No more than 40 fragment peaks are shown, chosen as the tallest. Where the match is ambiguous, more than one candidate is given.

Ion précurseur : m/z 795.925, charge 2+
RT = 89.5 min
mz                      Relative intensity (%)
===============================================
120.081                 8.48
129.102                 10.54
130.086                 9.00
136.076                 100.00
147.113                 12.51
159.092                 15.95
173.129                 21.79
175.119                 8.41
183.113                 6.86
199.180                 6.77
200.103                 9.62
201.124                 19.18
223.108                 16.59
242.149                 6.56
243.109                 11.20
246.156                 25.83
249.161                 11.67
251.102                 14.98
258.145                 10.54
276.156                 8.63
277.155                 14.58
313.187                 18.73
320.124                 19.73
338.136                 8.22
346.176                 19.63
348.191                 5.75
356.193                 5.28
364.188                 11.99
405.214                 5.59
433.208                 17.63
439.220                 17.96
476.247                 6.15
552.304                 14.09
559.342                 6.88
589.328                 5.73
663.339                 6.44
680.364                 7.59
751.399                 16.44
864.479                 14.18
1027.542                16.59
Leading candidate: ISYSLYLAQLYEK (99%)
PTMs: none
Calculated monoisotopic mass: 1589.8341 Da
Bond coverage: 10 of 12
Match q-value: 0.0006
From protein: Nephrocystin 3-like N-terminal domain-containing protein (KXV57_000471, A0A9P8N8D5)
Protein's organism: Aspergillus fumigatus
Order taken from the database: I1-S2, S4-L5
Annotated peaks: 147.113: y1 +K; 276.156: y2 +E; 439.220: y3 +Y; 552.304: y4 +L; 680.364: y5 +Q; 751.399: y6 +A; 864.479: y7 +L; 1027.542: y8 +Y; 201.124: b2 +IS; 364.188: b3 +Y; 129.102: y1-H2O; 130.086: y1-NH3; 258.145: y2-H2O; 663.339: y5-NH3; 183.113: b2-H2O; 346.176: b3-H2O; 433.208: b4-H2O; 173.129: a2; 200.103: internal AQ; 223.108: internal SY-CO; 242.149: internal QL; 249.161: internal LY-CO; 251.102: internal SY; 277.155: internal LY; 313.187: internal LAQ; 320.124: internal SYS-H2O; 338.136: internal SYS; 348.191: internal YLA; 405.214: internal QLY; 136.076: imm Y

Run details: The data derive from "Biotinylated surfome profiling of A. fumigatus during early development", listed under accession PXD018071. Taxon: Aspergillus fumigatus CEA10. Experimental condition: strain: CEA10; extract: SDS buffer extract. The proteins underwent trypsin digestion. Data were collected on Q Exactive HF.